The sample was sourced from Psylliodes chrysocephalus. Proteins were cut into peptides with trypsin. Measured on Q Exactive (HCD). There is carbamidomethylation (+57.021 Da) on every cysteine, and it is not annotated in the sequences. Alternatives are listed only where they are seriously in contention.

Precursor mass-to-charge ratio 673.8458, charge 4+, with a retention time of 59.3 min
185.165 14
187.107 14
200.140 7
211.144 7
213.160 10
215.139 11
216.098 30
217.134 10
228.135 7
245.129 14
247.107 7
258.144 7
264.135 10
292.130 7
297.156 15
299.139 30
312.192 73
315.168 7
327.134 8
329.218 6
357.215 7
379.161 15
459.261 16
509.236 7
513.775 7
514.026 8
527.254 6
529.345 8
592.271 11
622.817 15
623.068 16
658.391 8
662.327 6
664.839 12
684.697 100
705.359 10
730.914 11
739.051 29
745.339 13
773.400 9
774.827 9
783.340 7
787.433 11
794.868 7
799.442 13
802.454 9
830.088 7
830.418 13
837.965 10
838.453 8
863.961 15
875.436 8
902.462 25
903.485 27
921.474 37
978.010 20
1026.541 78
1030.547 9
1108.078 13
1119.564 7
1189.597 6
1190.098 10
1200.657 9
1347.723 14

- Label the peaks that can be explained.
  529.345 [y4] | 658.391 [y5 +E] | 787.433 [y6 +E] | 902.462 [y7 +D] | 1030.547 [y8 +K] | 1200.657 [y10 +GL] | 1347.723 [y11 +F] | 730.914 [y12++ +I] | 799.442 [y13++ +H] | 863.961 [y14++ +E] | 921.474 [y15++ +D] | 978.010 [y16++ +I] | 1026.541 [y17++ +P] | 684.697 [y17+++] | 1108.078 [y18++ +Y] | 739.051 [y18+++] | 1189.597 [y19++ +Y] | 187.107 [b2 +VS] | 315.168 [b3 +Q] | 297.156 [b3-H2O] | 211.144 [int PI] | 216.098 [int SQ] | 264.135 [int QY-CO] | 292.130 [int QY] | 299.139 [int YY-CO] | 327.134 [int YY] | 357.215 [int LKD] | 379.161 [int SQY] | 592.271 [int PIDEH] | 705.359 [int PIDEHI] | 1190.098 [y19++ isotope]

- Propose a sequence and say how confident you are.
  VSQYYPIDEHIFGLKDEEIQLR (confident, 99%)

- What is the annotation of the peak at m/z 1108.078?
  m/z 1108.078, ion y18++, the last 18 residues (YPIDEHIFGLKDEEIQLR), charge 2+.

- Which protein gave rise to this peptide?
  Isovaleryl-CoA dehydrogenase, mitochondrial (PSYICH_LOCUS4367, A0A9P0G5R0), residues 23 to 44.

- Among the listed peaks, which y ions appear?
  y4, y5, y6, y7, y8, y10, y11, y12, y13, y14, y15, y16, y17, y18 and y19.

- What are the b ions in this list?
  b2 and b3.